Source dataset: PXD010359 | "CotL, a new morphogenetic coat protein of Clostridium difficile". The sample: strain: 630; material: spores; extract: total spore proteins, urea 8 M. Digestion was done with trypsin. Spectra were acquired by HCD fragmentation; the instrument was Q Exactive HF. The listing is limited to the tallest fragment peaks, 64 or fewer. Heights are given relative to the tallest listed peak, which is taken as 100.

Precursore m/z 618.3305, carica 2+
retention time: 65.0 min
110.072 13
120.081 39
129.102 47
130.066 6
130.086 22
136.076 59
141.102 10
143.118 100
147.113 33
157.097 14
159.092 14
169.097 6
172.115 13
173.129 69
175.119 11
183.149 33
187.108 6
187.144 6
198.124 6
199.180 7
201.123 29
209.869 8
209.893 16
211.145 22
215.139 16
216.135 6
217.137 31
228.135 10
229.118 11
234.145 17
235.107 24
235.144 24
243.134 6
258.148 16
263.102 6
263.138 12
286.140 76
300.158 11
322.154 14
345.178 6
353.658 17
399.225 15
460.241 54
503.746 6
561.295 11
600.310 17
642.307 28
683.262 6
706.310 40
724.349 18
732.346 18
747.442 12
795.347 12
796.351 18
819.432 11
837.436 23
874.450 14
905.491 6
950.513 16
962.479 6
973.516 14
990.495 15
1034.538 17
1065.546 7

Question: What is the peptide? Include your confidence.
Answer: (cam)-LDILYTPESK (85%)

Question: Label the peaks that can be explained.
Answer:
ion	m/z
y1-H2O	129.102
y1-NH3	130.086
immonium Y	136.076
a1	143.118
y1	147.113
y2-H2O	216.135
y2	234.145
a2	258.148
b2	286.140
y3-H2O	345.178
b3	399.225
y4	460.241
y5	561.295
y6	724.349
y7-H2O	819.432
y7	837.436
y8	950.513
y9	1065.546

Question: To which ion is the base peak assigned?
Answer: Peak at m/z 143.118, assigned a1: the first residue (L), charge 1+, minus CO.